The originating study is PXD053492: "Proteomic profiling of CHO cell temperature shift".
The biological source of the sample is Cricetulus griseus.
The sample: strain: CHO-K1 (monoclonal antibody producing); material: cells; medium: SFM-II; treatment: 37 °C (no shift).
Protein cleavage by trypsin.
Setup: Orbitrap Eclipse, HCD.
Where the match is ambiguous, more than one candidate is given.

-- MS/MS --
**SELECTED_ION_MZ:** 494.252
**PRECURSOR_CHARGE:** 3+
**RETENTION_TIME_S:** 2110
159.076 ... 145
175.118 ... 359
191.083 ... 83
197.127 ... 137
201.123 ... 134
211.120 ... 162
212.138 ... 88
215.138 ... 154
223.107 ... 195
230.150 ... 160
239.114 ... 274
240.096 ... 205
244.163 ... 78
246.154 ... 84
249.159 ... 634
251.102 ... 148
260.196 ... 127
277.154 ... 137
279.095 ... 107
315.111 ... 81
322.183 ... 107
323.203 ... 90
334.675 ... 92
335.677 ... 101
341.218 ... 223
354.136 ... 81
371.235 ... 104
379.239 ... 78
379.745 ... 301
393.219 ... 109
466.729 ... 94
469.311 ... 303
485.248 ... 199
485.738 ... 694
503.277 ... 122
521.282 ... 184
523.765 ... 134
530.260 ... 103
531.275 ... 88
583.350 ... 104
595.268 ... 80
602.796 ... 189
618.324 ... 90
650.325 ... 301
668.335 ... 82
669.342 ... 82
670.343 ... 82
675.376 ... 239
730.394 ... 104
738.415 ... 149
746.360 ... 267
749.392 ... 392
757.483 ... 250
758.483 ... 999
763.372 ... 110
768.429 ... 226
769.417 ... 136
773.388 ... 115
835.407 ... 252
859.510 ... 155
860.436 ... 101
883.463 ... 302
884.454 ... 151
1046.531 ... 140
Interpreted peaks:
469.311,y4
583.350,y5
768.429,y7
883.463,y8
1046.531,y9
523.765,y9(2+)
602.796,y11(2+)
277.154,b2
249.159,a2
Candidate: YLSAYDGQNPPKK
Conf.: very high
Molecular formula: C67H101N17O21; Theoretical neutral mass: 1479.7358 Da; Share of listed intensity explained: 18%; Backbone bonds with an ion: 6 of 12; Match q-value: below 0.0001; Measured neutral mass: 1479.734 Da; Residues the ladder does not order: Y1-L2, S3-A4, G7-Q8, P10-K13